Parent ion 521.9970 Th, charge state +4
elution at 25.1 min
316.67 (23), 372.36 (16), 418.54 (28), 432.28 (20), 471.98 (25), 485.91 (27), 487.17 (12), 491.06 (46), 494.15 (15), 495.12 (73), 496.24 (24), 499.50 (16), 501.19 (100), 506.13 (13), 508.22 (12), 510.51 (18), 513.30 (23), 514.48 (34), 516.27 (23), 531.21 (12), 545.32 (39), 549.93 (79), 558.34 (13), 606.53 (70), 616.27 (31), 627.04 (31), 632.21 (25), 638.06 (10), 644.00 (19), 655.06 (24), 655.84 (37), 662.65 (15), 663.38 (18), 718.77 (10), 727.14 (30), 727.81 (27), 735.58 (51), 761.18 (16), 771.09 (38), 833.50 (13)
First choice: [TMT6plex]-DSIAC[Carbamidomethyl]GHQLIEHC[Carbamidomethyl]C[Carbamidomethyl]R [near certain]
Calculated monoisotopic mass: 2083.9553 Da | Matched intensity: 56% | Backbone bonds with an ion: 10 of 14 | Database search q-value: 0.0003 | Species: Homo sapiens
Explained peaks:
316.67 (23) y4 2+, 372.36 (16) ?, 418.54 (28) ?, 432.28 (20) b2, 471.98 (25) ?, 485.91 (27) b7 2+, 487.17 (12) ?, 491.06 (46) ?, 494.15 (15) y7 2+, 495.12 (73) y3, 496.24 (24) y3 isotope, 499.50 (16) ?, 501.19 (100) ?, 506.13 (13) ?, 508.22 (12) ?, 510.51 (18) ?, 513.30 (23) ?, 514.48 (34) y12 3+, 516.27 (23) ?, 531.21 (12) ?, 545.32 (39) b3, 549.93 (79) b8 2+, 558.34 (13) y8 2+, 606.53 (70) b9 2+, 616.27 (31) b4, 627.04 (31) y9 2+, 632.21 (25) y4, 638.06 (10) ?, 644.00 (19) ?, 655.06 (24) ?, 655.84 (37) ?, 662.65 (15) ?, 663.38 (18) ?, 718.77 (10) ?, 727.14 (30) ?, 727.81 (27) b11 2+, 735.58 (51) y11 2+, 761.18 (16) y5, 771.09 (38) y12 2+, 833.50 (13) b6

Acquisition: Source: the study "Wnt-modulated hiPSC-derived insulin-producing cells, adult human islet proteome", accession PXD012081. The analysed material came from Homo sapiens. The sample: run type: fraction series; material: hiPSC-derived pancreatic endocrine cells and adult pancreatic islets (mixed in TMT pool); extract: basic pH reversed-phase peptide fraction. Digestion protease: trypsin. Fragmentation: CID; instrument: Orbitrap Fusion. Fragment m/z values are accurate only to about 0.5.